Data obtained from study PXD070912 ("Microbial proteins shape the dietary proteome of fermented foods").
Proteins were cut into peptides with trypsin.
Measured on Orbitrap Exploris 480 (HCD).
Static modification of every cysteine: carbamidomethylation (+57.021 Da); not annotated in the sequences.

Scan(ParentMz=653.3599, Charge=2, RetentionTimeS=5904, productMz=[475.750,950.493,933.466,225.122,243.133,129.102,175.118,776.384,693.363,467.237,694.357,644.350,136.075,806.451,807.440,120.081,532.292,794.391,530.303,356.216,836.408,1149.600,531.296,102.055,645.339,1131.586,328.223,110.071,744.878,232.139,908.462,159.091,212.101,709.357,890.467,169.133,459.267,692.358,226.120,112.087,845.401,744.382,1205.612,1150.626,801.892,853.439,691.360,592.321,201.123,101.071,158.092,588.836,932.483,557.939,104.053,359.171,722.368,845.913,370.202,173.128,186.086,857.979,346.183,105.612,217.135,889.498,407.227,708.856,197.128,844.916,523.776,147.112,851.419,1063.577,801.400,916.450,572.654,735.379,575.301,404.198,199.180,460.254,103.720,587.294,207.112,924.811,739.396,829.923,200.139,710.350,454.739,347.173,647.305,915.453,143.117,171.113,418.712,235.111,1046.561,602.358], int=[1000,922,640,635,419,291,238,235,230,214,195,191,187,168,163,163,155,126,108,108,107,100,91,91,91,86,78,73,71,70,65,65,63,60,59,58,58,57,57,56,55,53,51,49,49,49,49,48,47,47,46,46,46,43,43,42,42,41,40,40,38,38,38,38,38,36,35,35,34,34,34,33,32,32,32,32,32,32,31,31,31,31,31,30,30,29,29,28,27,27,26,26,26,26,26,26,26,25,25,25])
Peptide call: (+42.01)-SLIPNFFGGRR - 90%
Mods: acetylation on the N-terminus | Explained intensity: 56% | Backbone bonds with an ion: 6 of 10 | Observed mass: 1304.705 Da
Matched peaks:
* 102.06 = a1
* 112.09 = immonium R-NH3
* 120.08 = immonium F
* 158.09 = y1-NH3
* 175.12 = y1
* 212.10 = internal PN
* 225.12 = b2-H2O
* 243.13 = b2
* 328.22 = a3
* 356.22 = b3
* 359.17 = internal PNF
* 370.20 = y6++
* 418.71 = y7-NH3++
* 467.24 = y8-NH3++
* 475.75 = y8++
* 523.78 = y9-NH3++
* 532.29 = y9++
* 575.30 = y5-NH3
* 588.84 = y10++
* 644.35 = p-H2O++
* 722.37 = y6-NH3
* 739.40 = y6
* 836.41 = y7-NH3
* 853.44 = y7
* 933.47 = y8-NH3
* 950.49 = y8
* 1063.58 = y9
* 1131.59 = b10
Likely interfering peptide: KNAMFVPHYTLNANSIIYALNGR, charge 4, m/z 652.60; its peaks: y2 232.14, y3 346.18, y4 459.27, y5 530.30, b6 691.36, y6 693.36, y7 806.45